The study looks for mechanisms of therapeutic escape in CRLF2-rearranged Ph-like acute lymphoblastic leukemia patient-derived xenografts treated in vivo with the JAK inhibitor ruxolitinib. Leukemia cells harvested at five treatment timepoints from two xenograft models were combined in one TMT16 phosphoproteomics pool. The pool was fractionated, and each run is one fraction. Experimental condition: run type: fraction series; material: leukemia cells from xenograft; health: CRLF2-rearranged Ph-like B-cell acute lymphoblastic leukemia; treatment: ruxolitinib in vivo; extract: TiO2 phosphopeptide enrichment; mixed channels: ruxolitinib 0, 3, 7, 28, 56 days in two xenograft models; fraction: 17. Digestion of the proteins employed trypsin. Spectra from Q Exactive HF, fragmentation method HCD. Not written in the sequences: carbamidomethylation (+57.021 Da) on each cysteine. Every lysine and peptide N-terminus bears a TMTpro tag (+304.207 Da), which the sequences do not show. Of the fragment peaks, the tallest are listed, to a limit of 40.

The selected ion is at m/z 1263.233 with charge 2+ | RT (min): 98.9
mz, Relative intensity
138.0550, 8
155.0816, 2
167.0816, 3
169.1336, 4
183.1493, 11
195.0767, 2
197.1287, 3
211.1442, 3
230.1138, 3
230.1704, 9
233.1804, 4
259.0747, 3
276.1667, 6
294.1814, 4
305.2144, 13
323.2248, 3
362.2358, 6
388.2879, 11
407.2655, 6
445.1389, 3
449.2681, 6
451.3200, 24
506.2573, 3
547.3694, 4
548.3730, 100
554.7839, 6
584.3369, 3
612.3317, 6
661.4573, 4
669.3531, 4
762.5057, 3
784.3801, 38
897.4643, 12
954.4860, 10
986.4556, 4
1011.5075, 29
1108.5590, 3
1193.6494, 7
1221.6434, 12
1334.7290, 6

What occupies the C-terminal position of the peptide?
Lysine, i.e. K.

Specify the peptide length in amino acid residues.
It has 19 residues.

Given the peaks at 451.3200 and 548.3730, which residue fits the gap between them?
The difference is 97.0530, which corresponds to proline (P), residue mass 97.0528.

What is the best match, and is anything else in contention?
GSYGDLGGPIITTQVTIPK (high, 99%)

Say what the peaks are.
y2: 548.3730
b5: 784.3801
b8: 1011.5075
y1: 451.3200
intact tag: 305.2144
b10: 1221.6434
b6: 897.4643
internal-PI-CO: 183.1493
b7: 954.4860
a10: 1193.6494
b2: 449.2681
b1: 362.2358
b11: 1334.7290
b3: 612.3317
b4: 669.3531
y3: 661.4573
a3: 584.3369
internal-TQ: 230.1138
b9: 1108.5590
y4: 762.5057
internal-PI: 211.1442
internal-GP: 155.0816

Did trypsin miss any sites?
Zero missed sites.

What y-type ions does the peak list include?
y1, y2, y3 and y4.